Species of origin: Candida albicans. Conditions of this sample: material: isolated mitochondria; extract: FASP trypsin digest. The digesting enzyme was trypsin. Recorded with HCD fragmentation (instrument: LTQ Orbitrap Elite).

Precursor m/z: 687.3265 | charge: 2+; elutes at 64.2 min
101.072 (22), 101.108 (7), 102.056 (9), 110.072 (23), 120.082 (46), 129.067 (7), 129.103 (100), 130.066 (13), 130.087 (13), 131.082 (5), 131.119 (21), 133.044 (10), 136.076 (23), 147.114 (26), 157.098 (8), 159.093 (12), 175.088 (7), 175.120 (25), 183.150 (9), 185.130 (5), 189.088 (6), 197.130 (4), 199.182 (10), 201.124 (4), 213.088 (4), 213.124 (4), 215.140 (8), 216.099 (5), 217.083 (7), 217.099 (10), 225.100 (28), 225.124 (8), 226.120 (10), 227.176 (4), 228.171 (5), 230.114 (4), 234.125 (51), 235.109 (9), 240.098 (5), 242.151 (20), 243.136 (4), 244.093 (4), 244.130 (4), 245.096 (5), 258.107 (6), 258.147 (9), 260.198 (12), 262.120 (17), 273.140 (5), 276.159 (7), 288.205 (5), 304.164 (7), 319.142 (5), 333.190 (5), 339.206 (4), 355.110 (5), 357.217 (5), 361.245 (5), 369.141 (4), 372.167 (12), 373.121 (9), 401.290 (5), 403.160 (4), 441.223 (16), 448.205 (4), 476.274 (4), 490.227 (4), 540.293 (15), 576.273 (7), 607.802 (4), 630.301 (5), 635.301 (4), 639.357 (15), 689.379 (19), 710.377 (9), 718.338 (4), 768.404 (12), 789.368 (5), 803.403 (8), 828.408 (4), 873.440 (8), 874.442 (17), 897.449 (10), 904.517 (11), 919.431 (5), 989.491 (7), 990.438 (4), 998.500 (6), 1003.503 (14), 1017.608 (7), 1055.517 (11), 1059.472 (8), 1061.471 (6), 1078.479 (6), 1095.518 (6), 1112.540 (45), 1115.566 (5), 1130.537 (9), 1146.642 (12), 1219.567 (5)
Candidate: KWAYETFGDEK (prob. 90%)
Precursor mass error: +6.2 ppm
Explained intensity: 24%
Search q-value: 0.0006
Source protein: Acetyl-CoA carboxylase (ACC1, A0A1D8PRR7)
Taxon: Candida albicans
Ion assignments: y1 (147.114) | y2 (276.159) | y4 (448.205) | y9 (1059.472) | y1-H2O (129.103) | y1-NH3 (130.087) | y2-H2O (258.147) | a1 (101.108) | E immonium (102.056) | F immonium (120.082) | Y immonium (136.076) | W immonium (159.093)
Apparently also in the isolation window: LQEQYAYDTLK/2 at m/z 686.35, with b2 (242.151) | y2 (260.198) | y3 (361.245) | y4 (476.274) | y6 (710.377) | y7 (873.440) | y9 (1130.537)